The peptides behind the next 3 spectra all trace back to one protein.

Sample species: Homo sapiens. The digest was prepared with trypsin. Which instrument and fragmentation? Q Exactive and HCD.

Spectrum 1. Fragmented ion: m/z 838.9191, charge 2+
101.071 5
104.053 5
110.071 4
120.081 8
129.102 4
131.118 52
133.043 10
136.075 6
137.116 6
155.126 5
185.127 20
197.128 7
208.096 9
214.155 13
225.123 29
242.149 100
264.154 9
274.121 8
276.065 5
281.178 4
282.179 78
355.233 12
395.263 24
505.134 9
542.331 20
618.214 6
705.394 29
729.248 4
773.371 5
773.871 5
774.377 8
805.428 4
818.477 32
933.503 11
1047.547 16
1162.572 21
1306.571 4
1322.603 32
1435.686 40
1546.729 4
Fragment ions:
| m/z | ion |
|---|---|
| 185.127 | y1 +R(+10) |
| 282.179 | y2 +P |
| 395.263 | y3 +I |
| 542.331 | y4 +F |
| 705.394 | y5 +Y |
| 818.477 | y6 +I |
| 933.503 | y7 +D |
| 1047.547 | y8 +N |
| 1162.572 | y9 +D |
| 1322.603 | y10 +C(cam) |
| 1435.686 | y11 +L |
| 242.149 | b2 +IQ |
| 355.233 | b3 +L |
| 1546.729 | y12-NH3 |
| 773.371 | y12-H2O^2 |
| 225.123 | b2-NH3 |
| 214.155 | a2 |
| 274.121 | int(LC(cam)) |
| 276.065 | int(C(cam)D) |
| 505.134 | int(C(cam)DND) |
| 101.071 | Imm-Q |
| 120.081 | Imm-F |
| 133.043 | Imm-C(cam) |
| 136.075 | Imm-Y |
| 773.871 | y12-H2O^2 isotope |
| 774.377 | y12-H2O^2 2nd isotope |
Best hit: IQLC(cam)DNDIYFIPR(+10)
Probability correct: 0.99

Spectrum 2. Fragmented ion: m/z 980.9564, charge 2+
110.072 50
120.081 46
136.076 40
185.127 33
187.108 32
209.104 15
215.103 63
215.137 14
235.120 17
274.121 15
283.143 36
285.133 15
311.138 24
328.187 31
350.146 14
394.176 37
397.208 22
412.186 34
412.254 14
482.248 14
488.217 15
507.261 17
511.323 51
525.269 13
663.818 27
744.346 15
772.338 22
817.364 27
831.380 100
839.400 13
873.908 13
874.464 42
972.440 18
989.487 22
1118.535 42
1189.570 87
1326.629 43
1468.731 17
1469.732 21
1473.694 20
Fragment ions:
| m/z | ion |
|---|---|
| 185.127 | y1 +R(+10) |
| 412.254 | y3 +VQ |
| 511.323 | y4 +V |
| 874.464 | y7 +FTD |
| 989.487 | y8 +D |
| 1118.535 | y9 +E |
| 1189.570 | y10 +A |
| 1326.629 | y11 +H |
| 663.818 | y11^2 |
| 1473.694 | y12 +F |
| 817.364 | y13^2 +C(cam) |
| 873.908 | y14^2 +I |
| 215.103 | b2 +DV |
| 328.187 | b3 +I |
| 488.217 | b4 +C(cam) |
| 772.338 | b6 +FH |
| 187.108 | a2 |
| 744.346 | a6 |
| 209.104 | int(HA) |
| 274.121 | int(IC(cam)) |
| 285.133 | int(FH) |
| 110.072 | Imm-H |
| 120.081 | Imm-F |
Best hit: DVIC(cam)FHAEDFTDVVQR(+10)
Probability correct: 0.99

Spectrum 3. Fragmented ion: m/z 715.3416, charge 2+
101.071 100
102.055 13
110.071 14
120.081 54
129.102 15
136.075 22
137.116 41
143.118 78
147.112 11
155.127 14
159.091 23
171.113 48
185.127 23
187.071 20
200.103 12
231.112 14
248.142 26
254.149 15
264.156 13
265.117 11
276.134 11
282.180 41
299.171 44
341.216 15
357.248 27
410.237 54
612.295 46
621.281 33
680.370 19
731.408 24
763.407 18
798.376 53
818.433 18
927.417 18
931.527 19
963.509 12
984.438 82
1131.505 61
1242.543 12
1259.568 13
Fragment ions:
| m/z | ion |
|---|---|
| 185.127 | y1 +R(+10) |
| 282.180 | y2 +P |
| 410.237 | y3 +Q |
| 612.295 | y5 +SD |
| 798.376 | y6 +W |
| 927.417 | y7 +E |
| 984.438 | y8 +G |
| 1131.505 | y9 +F |
| 1259.568 | y10 +Q |
| 171.113 | b2 +AV |
| 299.171 | b3 +Q |
| 1242.543 | y10-NH3 |
| 621.281 | y10-H2O^2 |
| 143.118 | a2 |
| 187.071 | int(GE) |
| 276.134 | int(QF) |
| 101.071 | Imm-Q |
| 102.055 | Imm-E |
| 120.081 | Imm-F |
| 159.091 | Imm-W |
Best hit: AVQFGEWSDQPR(+10)
Probability correct: 0.99

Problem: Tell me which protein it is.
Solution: Lysine-specific demethylase 9 (RSBN1, Q5VWQ0).

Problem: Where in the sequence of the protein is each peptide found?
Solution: AVQFGEWSDQPR (603-614), DVICFHAEDFTDVVQR (618-633), IQLCDNDIYFIPR (668-680).

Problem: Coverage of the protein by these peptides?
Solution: 5% coverage, from 41 of 802 residues.